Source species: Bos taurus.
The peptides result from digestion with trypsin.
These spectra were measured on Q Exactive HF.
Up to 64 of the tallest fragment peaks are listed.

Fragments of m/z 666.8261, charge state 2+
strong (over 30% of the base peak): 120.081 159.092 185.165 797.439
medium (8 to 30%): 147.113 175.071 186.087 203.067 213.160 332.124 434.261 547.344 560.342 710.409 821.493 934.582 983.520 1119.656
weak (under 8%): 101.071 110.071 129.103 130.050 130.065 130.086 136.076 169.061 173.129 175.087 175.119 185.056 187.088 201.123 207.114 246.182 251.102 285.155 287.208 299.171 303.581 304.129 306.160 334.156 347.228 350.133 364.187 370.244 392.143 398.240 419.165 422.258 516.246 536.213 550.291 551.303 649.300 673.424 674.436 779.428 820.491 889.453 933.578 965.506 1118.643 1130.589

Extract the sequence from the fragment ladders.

Precursor (2+) at m/z 666.8261: neutral mass 1331.638 Da.

Reading the y ions from the C-terminus, with water plus a proton (19.018) as the start:
y1 147.113: +128.095 = K
y2 246.182: +99.069 = V
y3 347.228: +101.046 = T
y4 434.261: +87.033 = S
y5 547.344: +113.083 = L/I
y6 710.409: +163.065 = Y
y7 797.439: +87.030 = S
y8 983.520: +186.081 = W
y9 1130.589: +147.069 = F
Spacing between the final y ion and MH+: 202.06 = a gap that may be D + S (this step gives no order)

Starting from a proton (1.007), the b series reads from the N-terminus:
b2 203.067: +202.060 = a gap that may be A + M, or D + S (this step gives no order)
b3 350.133: +147.066 = F
b4 536.213: +186.080 = W

Together the steps give {202.060}FWSYLSTVK, with each open stretch written as its mass. L stands for leucine or isoleucine, which have the same mass.

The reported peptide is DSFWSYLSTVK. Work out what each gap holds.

The gap of 202.060 is DS, calculated 202.059.
Peptide mass: 1331.640 Da (calculated).

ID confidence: 0.99
Marked peaks: [(120.081, "immonium F"), (129.103, "y1-H2O+"), (130.086, "y1-NH3+"), (136.076, "immonium Y"), (147.113, "y1+"), (159.092, "immonium W"), (173.129, "int. LS-CO"), (175.071, "a2+"), (185.056, "b2-H2O+"), (201.123, "int. LS"), (203.067, "b2+"), (246.182, "y2+"), (251.102, "int. SY"), (306.160, "int. FW-CO"), (332.124, "b3-H2O+"), (334.156, "int. FW"), (347.228, "y3+"), (350.133, "b3+"), (364.187, "int. SYL"), (434.261, "y4+"), (536.213, "b4+"), (547.344, "y5+"), (710.409, "y6+"), (779.428, "y7-H2O+"), (797.439, "y7+"), (965.506, "y8-H2O+"), (983.520, "y8+"), (1130.589, "y9+")]
Looks chimeric with: LVGQIFLGGSIVK (2+, m/z 665.91): b2+ 213.160, b4+ 398.240, y6+ 560.342, y7+ 673.424, y8+ 820.491, y9+ 933.578